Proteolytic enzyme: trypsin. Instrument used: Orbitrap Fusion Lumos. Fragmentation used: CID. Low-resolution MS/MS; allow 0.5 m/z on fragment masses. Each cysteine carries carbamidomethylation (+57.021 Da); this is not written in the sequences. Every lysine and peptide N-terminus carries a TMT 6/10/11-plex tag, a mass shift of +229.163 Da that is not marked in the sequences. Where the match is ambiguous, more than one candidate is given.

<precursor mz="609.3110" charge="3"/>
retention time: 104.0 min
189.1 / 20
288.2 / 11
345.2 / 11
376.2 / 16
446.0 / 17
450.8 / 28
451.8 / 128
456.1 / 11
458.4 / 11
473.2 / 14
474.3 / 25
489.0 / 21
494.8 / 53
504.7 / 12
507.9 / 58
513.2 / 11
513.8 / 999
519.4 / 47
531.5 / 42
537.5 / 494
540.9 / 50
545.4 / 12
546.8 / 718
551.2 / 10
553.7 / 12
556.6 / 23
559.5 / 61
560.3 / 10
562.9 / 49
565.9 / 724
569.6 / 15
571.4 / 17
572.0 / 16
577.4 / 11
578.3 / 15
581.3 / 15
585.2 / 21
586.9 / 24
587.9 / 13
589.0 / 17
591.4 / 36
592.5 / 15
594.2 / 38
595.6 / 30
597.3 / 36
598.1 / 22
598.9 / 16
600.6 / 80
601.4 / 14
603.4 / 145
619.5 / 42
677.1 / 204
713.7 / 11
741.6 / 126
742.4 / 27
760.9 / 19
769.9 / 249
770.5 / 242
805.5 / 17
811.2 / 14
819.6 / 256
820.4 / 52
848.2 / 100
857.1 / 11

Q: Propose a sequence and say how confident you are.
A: RPSTNDHSLDEGVGL
ID confidence: 99%

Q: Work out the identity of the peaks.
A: 513.8 [b12^3], 565.9 [b14^3], 546.8 [b13^3], 819.6 [b13^2], 769.9 [b12^2], 677.1 [b10^2], 603.4 [p-H2O^3], 451.8 [b10^3], 741.6 [b11^2], 848.2 [b14^2], 562.9 [b8^2], 519.4 [b7^2], 619.5 [b9^2], 450.8 [b6^2], 474.3 [y5], 189.1 [y2]